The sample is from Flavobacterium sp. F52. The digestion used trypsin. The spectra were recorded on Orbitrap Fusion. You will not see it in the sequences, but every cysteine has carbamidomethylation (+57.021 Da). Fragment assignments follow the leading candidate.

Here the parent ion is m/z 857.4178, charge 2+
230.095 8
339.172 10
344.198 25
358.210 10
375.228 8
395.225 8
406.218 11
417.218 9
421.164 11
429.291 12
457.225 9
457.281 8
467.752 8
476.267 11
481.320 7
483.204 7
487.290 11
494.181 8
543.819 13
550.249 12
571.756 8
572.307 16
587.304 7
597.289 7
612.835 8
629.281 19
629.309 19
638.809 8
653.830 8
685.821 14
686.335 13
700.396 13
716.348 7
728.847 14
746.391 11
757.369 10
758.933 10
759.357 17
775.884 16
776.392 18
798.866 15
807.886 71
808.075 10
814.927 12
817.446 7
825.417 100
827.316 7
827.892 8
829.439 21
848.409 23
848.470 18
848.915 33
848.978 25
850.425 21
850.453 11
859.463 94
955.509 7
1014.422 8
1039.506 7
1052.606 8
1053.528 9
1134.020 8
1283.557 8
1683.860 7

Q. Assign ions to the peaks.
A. {"y(4)": 476.27, "y(8)": 1014.42, "y(10)(2+) +DK": 629.28, "y(11)(2+) +L": 685.82, "y(12)(2+) +F": 759.36, "y(13)(2+) +P": 807.89, "b(3) +VPF": 344.20, "b(4) +L": 457.28, "b(5) +D": 572.31, "b(6) +K": 700.40, "b(7) +E": 829.44, "y(13)-CH4SO(2+)": 775.88, "y(13)-H2O(2+)": 798.87, "b(7)-H2O(2+)": 406.22, "precursor-CH4SO(2+)": 825.42, "precursor-H2O(2+)": 848.41, "precursor-NH3(2+)": 848.92, "internal PFL": 358.21, "y(13)-CH4SO(2+) isotope": 776.39}

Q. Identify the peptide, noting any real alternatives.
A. VPFLDKEFM(ox)DVAMR
Est. probability: 0.90
Runners-up: VPFLDKEFMDVAM(ox)R (prob. 0.05)